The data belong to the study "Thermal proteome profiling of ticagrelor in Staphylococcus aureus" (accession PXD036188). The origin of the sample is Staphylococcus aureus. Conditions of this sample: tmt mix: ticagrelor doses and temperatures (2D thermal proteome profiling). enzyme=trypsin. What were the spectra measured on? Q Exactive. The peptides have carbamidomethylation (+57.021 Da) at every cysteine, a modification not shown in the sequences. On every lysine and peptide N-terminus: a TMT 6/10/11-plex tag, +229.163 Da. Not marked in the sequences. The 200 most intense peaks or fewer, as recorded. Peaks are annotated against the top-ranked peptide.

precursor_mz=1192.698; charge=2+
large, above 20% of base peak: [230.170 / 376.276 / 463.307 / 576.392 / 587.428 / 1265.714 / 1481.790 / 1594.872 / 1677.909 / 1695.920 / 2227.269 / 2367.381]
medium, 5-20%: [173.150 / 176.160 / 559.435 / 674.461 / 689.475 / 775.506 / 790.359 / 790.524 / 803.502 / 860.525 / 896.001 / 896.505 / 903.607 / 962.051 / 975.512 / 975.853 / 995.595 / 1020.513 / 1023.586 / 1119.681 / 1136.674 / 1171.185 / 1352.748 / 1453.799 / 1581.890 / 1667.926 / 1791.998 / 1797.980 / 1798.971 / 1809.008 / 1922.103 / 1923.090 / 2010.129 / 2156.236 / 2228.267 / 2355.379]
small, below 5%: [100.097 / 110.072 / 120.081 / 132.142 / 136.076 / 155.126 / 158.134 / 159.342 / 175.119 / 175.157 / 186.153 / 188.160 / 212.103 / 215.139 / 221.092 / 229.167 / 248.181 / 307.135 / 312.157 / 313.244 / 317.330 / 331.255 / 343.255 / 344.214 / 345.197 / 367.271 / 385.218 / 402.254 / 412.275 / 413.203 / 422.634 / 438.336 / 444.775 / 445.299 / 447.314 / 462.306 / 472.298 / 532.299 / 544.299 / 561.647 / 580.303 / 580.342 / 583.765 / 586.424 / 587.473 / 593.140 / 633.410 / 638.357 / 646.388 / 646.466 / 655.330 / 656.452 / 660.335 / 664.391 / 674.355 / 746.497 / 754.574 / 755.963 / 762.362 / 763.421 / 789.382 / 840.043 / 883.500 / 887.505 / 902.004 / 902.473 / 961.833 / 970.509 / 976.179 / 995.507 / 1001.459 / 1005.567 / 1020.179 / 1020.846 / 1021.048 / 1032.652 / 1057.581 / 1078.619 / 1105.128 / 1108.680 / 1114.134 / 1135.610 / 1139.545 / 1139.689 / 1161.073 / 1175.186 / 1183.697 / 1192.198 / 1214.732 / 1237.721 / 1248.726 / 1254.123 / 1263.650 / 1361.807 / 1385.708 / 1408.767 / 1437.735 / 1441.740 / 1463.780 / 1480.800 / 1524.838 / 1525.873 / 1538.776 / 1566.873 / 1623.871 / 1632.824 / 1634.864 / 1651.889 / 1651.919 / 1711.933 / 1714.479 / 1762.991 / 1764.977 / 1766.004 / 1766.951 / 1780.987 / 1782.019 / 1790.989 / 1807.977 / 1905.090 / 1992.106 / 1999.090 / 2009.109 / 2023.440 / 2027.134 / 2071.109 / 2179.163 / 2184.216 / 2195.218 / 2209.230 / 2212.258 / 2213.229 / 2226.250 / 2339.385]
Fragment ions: y1 +K 376.276 | y2 +S 463.307 | y3 +I 576.392 | y4 +I 689.475 | y5 +T 790.524 | y6 +L 903.607 | y7 +E 1032.652 | y8 +S 1119.681 | y9 +E 1248.726 | y10 +L 1361.807 | y12 +GY 1581.890 | y14 +SE 1797.980 | b1 +K 587.428 | b2 +S 674.461 | b3 +E 803.502 | b4 +G 860.525 | b5 +Y 1023.586 | b6 +L 1136.674 | b7 +E 1265.714 | b8 +S 1352.748 | b9 +E 1481.790 | b10 +L 1594.872 | b11 +T 1695.920 | b12 +I 1809.008 | b13 +I 1922.103 | b14 +S 2009.109 | y2-H2O 445.299 | b2-H2O 656.452 | b9-H2O 1463.780 | b11-H2O 1677.909 | b12-H2O 1790.989 | b12-H2O 2+ 896.001 | b14-NH3 1992.106 | a1 559.435 | a2 646.466 | a3 775.506 | a5 995.595 | a6 1108.680 | a7 1237.721 | a9 1453.799 | a10 1566.873 | a11 1667.926 | prec-H2O 2+ 1183.697 | internal-LT 215.139 | internal-GY 221.092 | imm Y 136.076 | whole tag 230.170 | b12-H2O isotope 1791.998
Best hit: KSEGYLESELTIISK
Probability correct: 0.99
Modified residues: only the fixed ones | Bonds covered: 14 of 14 | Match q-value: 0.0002 | Protein match: UPF0355 protein SAV0387 (SAV0387, Q99WJ2) | Position in protein: 21-35 | Observed mass: 2383.381 Da | Residues the ladder does not order: none